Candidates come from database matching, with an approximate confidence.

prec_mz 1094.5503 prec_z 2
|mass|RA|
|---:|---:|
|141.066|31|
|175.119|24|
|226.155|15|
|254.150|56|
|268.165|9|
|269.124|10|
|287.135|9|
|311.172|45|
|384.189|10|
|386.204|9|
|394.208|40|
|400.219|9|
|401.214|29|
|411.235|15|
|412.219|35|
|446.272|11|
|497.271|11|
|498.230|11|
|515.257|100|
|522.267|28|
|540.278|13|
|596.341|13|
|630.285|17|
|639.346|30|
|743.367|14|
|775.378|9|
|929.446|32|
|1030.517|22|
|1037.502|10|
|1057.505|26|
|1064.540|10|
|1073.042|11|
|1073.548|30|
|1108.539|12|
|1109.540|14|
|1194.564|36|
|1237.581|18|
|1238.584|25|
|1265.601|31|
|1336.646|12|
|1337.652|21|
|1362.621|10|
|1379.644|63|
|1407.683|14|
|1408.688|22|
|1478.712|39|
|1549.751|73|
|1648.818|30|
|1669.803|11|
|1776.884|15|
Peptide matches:
1) (carb)-PLGTQVAVNAHQWLDNPER, 0.99
Intensity explained: 75%; Species: Homo sapiens; Stretches of unproven order: P17-E18
Annotated peaks: 141.066 -> b1, 175.119 -> y1, 226.155 -> a2, 254.150 -> b2, 287.135 -> y2-NH3, 311.172 -> b3, 384.189 -> y3-NH3, 386.204 -> int. GTQV, 394.208 -> b4-H2O, 400.219 -> int. LGTQ, 401.214 -> y3, 412.219 -> b4, 498.230 -> y4-NH3, 515.257 -> y4, 522.267 -> b5-H2O, 540.278 -> b5, 630.285 -> y5, 639.346 -> b6, 743.367 -> y6, 775.378 -> y13++, 929.446 -> y7, 1057.505 -> y8, 1194.564 -> y9, 1265.601 -> y10, 1362.621 -> y11-NH3, 1379.644 -> y11, 1478.712 -> y12, 1549.751 -> y13, 1648.818 -> y14, 1776.884 -> y15

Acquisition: organism=Homo sapiens. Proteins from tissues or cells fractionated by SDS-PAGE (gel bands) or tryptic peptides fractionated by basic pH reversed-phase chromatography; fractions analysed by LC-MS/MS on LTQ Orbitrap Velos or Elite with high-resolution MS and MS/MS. Sample conditions: clinical group: histologically normal; time: adult; material: CD4+ T cells; extract: basic reversed-phase peptide fractionation; method: basic reversed-phase fractionation, LTQ Orbitrap Elite; fraction: 20. Cleaved with trypsin. Fragment ions were generated by HCD.